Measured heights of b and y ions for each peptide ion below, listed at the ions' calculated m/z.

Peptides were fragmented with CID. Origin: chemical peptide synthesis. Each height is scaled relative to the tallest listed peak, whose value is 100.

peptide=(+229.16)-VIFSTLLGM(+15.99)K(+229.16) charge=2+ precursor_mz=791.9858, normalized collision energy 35
329.239	57 [b1]
376.276	29 [y1]
442.323	74 [b2]
454.278	1 [y6++]
523.311	11 [y2]
580.333	95 [y3]
589.391	47 [b3]
676.423	29 [b4]
693.417	52 [y4]
777.471	32 [b5]
806.501	15 [y5]
890.555	72 [b6]
907.548	19 [y6]
994.580	46 [y7]
1003.639	100 [b7]
1060.660	26 [b8]
1141.649	57 [y8]
1207.696	10 [b9]
1254.733	58 [y9]

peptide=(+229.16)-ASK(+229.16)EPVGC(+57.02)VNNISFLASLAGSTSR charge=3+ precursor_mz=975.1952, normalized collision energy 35
301.207	3 [b1]
373.252	2 [b3++]
437.774	18 [b4++]
450.231	2 [y4]
486.300	4 [b5++]
507.252	14 [y5]
535.834	20 [b6++]
564.345	5 [b7++]
578.289	19 [y6]
598.817	7 [y12++]
644.360	24 [b8++]
691.373	13 [y7]
693.894	24 [b9++]
745.497	6 [b3]
750.916	34 [b10++]
778.405	36 [y8]
807.937	60 [b11++]
849.442	50 [y9]
864.479	100 [b12++]
874.540	20 [b4]
898.952	21 [y17++]
907.995	41 [b13++]
927.462	3 [y18++]
962.527	20 [y10]
981.530	14 [b14++]
1025.523	4 [y20++]
1038.072	49 [b15++]
1070.661	9 [b6]
1073.590	42 [b16++]
1109.595	32 [y11]
1117.106	16 [b17++]
1127.682	3 [b7]
1173.648	8 [b18++]
1196.627	100 [y12]
1209.167	15 [b19++]
1237.677	2 [b20++]
1268.673	5 [y22++]
1281.193	1 [b21++]
1287.713	3 [b8]
1309.711	17 [y13]
1312.189	9 [y23++]
1375.233	13 [b23++]
1386.781	10 [b9]
1423.754	11 [y14]
1500.824	3 [b10]
1537.797	15 [y15]
1614.867	1 [b11]
1636.865	4 [y16]
1727.951	2 [b12]
1796.896	2 [y17]
1814.984	1 [b13]
1853.917	5 [y18]

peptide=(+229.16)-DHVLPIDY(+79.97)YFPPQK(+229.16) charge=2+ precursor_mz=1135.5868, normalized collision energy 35
345.197	11 [b1]
376.276	18 [y1]
482.256	16 [b2]
504.334	4 [y2]
581.324	39 [b3]
601.387	15 [y3]
694.409	55 [b4]
698.440	100 [y4]
713.336	3 [b9++]
740.360	2 [y9++]
786.870	1 [b10++]
791.461	4 [b5]
835.397	3 [b11++]
845.508	18 [y5]
883.923	3 [b12++]
894.962	3 [y12++]
904.545	11 [b6]
947.953	7 [b13++]
963.492	19 [y13++]
1008.572	9 [y6]
1019.572	44 [b7]
1251.601	36 [y7]
1262.602	3 [b8]
1366.628	7 [y8]
1425.665	6 [b9]
1479.712	11 [y9]
1572.734	32 [b10]
1576.765	44 [y10]
1669.786	1 [b11]
1689.849	13 [y11]
1894.898	4 [b13]
1925.976	5 [y13]

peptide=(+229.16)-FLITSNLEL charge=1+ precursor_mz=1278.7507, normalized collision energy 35
377.239	5 [b1]
490.323	17 [b2]
575.304	3 [y5]
603.407	28 [b3]
676.351	2 [y6]
704.454	20 [b4]
791.486	11 [b5]
905.529	41 [b6]
1018.613	69 [b7]
1147.656	100 [b8]

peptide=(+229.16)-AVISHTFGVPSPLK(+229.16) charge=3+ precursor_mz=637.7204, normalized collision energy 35
293.710	10 [y3++]
369.229	3 [b5++]
376.276	7 [y1]
385.752	18 [y5++]
419.753	8 [b6++]
435.287	1 [y6++]
489.360	3 [y2]
493.287	8 [b7++]
513.360	8 [b3]
521.798	100 [b8++]
571.332	82 [b9++]
586.413	24 [y3]
587.855	7 [y9++]
600.392	3 [b4]
619.858	4 [b10++]
663.374	7 [b11++]
673.445	6 [y4]
737.451	4 [b5]
768.443	1 [b13++]
770.497	97 [y5]
838.498	2 [b6]
869.566	3 [y6]
926.587	6 [y7]
1073.656	2 [y8]
1141.657	12 [b9]

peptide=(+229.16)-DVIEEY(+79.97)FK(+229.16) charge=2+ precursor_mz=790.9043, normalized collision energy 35
345.197	96 [b1]
376.276	34 [y1]
444.266	100 [b2]
523.344	31 [y2]
557.350	92 [b3]
618.809	3 [y7++]
686.392	83 [b4]
766.374	50 [y3]
815.435	52 [b5]
895.416	15 [y4]
1024.459	3 [y5]
1058.464	28 [b6]
1137.543	90 [y6]
1205.533	27 [b7]
1236.611	49 [y7]

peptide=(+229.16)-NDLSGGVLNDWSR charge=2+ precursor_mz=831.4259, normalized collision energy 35
344.213	14 [b1]
395.696	1 [y6++]
448.230	86 [y3]
459.240	83 [b2]
545.767	3 [y10++]
563.257	5 [y4]
572.324	22 [b3]
659.356	19 [b4]
677.300	7 [y5]
716.378	10 [b5]
773.399	25 [b6]
790.384	14 [y6]
872.468	37 [b7]
889.453	5 [y7]
946.474	10 [y8]
985.552	21 [b8]
1003.496	24 [y9]
1090.528	38 [y10]
1099.594	14 [b9]
1203.612	72 [y11]
1214.621	100 [b10]
1318.639	12 [y12]
1400.701	4 [b11]
1487.733	8 [b12]

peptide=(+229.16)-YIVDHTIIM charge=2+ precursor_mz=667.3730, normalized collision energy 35
263.142	2 [y2]
429.240	6 [b5++]
471.260	44 [y8++]
479.763	38 [b6++]
536.305	58 [b7++]
592.847	100 [b8++]
605.386	2 [b3]
614.333	2 [y5]
720.413	5 [b4]
857.472	4 [b5]
958.520	3 [b6]
1071.604	2 [b7]

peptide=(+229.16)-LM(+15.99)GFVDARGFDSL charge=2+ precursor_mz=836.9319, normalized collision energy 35
343.254	5 [b1]
490.290	1 [b2]
547.311	13 [b3]
568.310	4 [b8++]
670.355	1 [b10++]
694.380	3 [b4]
727.869	72 [b11++]
765.389	100 [y7]
771.385	7 [b12++]
793.448	5 [b5]
880.416	3 [y8]
908.475	63 [b6]
979.484	3 [y9]
1126.553	2 [y10]
1183.574	4 [y11]
1330.610	3 [y12]

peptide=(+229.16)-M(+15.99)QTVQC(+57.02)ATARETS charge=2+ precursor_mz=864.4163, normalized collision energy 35
377.206	17 [b1]
492.241	14 [y4]
505.264	8 [b2]
512.230	2 [y9++]
561.764	1 [y10++]
563.278	22 [y5]
606.312	14 [b3]
612.288	1 [y11++]
664.326	21 [y6]
676.317	2 [y12++]
696.850	40 [b10++]
705.380	37 [b4]
735.363	21 [y7]
761.371	60 [b11++]
811.895	100 [b12++]
895.394	33 [y8]
993.469	13 [b6]
1023.452	51 [y9]
1064.507	21 [b7]
1122.521	31 [y10]
1165.554	17 [b8]
1223.568	34 [y11]
1236.591	14 [b9]
1351.627	45 [y12]

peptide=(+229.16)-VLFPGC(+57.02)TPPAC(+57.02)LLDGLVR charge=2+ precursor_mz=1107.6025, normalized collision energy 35
329.239	12 [b1]
442.323	40 [b2]
444.293	48 [y4]
559.320	3 [y5]
589.391	65 [b3]
605.834	4 [y11++]
672.404	2 [y6]
686.444	2 [b4]
743.465	4 [b5]
785.488	3 [y7]
813.411	9 [y15++]
886.945	7 [y16++]
903.496	12 [b6]
945.519	4 [y8]
1004.544	24 [b7]
1016.556	1 [y9]
1113.609	4 [y10]
1210.661	49 [y11]
1269.686	2 [b10]
1311.709	12 [y12]
1429.717	1 [b11]
1471.740	4 [y13]
1528.761	7 [y14]
1542.801	2 [b12]
1625.814	100 [y15]
1655.885	2 [b13]
1770.912	26 [b14]
1772.882	21 [y16]
1885.966	12 [y17]

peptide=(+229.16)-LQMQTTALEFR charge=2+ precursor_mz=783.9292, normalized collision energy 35
322.187	100 [y2]
343.254	46 [b1]
451.230	6 [y3]
471.313	59 [b2]
548.776	3 [y9++]
564.314	7 [y4]
602.353	24 [b3]
635.351	12 [y5]
730.412	29 [b4]
736.399	13 [y6]
831.460	13 [b5]
837.446	21 [y7]
932.507	15 [b6]
965.505	19 [y8]
1003.544	26 [b7]
1096.546	19 [y9]
1116.628	19 [b8]
1224.604	21 [y10]
1245.671	37 [b9]
1392.740	5 [b10]

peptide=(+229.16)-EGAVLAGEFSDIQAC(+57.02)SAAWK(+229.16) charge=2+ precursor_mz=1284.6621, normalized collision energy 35
359.213	3 [b1]
376.276	12 [y1]
416.234	17 [b2]
487.271	51 [b3]
562.355	39 [y2]
586.340	77 [b4]
633.392	27 [y3]
699.424	71 [b5]
704.429	14 [y4]
770.461	63 [b6]
791.461	25 [y5]
827.482	26 [b7]
935.454	1 [y15++]
951.492	37 [y6]
956.525	64 [b8]
1022.529	54 [y7]
1077.049	3 [y18++]
1103.593	34 [b9]
1105.559	4 [y19++]
1150.588	50 [y8]
1190.625	17 [b10]
1263.672	74 [y9]
1305.652	100 [b11]
1378.699	22 [y10]
1418.736	36 [b12]
1465.731	41 [y11]
1546.795	37 [b13]
1612.799	46 [y12]
1617.832	19 [b14]
1741.842	11 [y13]
1777.863	9 [b15]
1798.863	61 [y14]
1864.895	6 [b16]
1869.900	39 [y15]
1935.932	9 [b17]
1982.984	27 [y16]

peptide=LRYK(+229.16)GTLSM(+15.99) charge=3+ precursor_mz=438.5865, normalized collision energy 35
166.053	24 [y1]
253.085	35 [y2]
270.192	5 [b2]
366.169	9 [y3]
395.760	15 [b4++]
424.271	11 [b5++]
467.217	1 [y4]
474.795	23 [b6++]
522.784	27 [y7++]
524.238	5 [y5]
531.337	100 [b7++]
574.853	89 [b8++]
600.834	1 [y8++]